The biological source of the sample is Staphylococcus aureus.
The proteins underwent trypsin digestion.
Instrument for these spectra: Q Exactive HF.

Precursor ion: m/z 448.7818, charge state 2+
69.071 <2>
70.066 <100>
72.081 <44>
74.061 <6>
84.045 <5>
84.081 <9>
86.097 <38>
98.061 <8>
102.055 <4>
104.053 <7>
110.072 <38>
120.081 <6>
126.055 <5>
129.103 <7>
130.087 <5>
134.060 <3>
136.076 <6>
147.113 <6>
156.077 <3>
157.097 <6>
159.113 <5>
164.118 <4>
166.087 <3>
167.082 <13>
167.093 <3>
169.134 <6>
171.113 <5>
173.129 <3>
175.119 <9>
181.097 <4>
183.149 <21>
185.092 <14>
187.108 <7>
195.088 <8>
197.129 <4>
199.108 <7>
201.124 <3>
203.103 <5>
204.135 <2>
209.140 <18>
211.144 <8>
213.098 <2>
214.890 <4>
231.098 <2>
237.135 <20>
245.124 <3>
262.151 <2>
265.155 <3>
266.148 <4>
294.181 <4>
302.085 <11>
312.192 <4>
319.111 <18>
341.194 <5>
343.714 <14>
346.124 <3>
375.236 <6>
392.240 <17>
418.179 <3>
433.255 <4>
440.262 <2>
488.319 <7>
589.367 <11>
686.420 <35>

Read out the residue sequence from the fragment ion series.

The neutral mass is 895.549 Da for the 2+ precursor at m/z 448.7818.

y series read C-terminus first; origin at water plus a proton (19.018):
y1 175.119: +156.101 = R
y2 262.151: +87.032 = S
y3 375.236: +113.085 = L/I
y4 488.319: +113.083 = L/I
y5 589.367: +101.048 = T
y6 686.420: +97.053 = P
Delta mass, final y ion to intact peptide (MH+): 210.14 = tentatively L/I + P, order unknown

So far the sequence reads (210.14 Da)PTLLSR, with masses in place of the unread parts. Mass does not tell L from I, so L stands for either.

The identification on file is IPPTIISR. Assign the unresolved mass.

Gap 210.14 -> IP (210.137)
Its calculated mass is 895.549 Da, and the precursor gives 895.549.

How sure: 99%
Fragment annotation: 175.119 -> y1 | 262.151 -> y2 | 375.236 -> y3 | 488.319 -> y4 | 589.367 -> y5 | 686.420 -> y6 | 343.714 -> y6++ | 392.240 -> y7++ | 211.144 -> b2 | 245.124 -> y2-NH3 | 183.149 -> a2 | 171.113 -> int. PT-CO | 173.129 -> int. IS-CO | 181.097 -> int. PT-H2O | 199.108 -> int. PT | 201.124 -> int. IS | 294.181 -> int. PTI-H2O | 312.192 -> int. PTI | 70.066 -> P immonium | 74.061 -> T immonium | 86.097 -> L/I immonium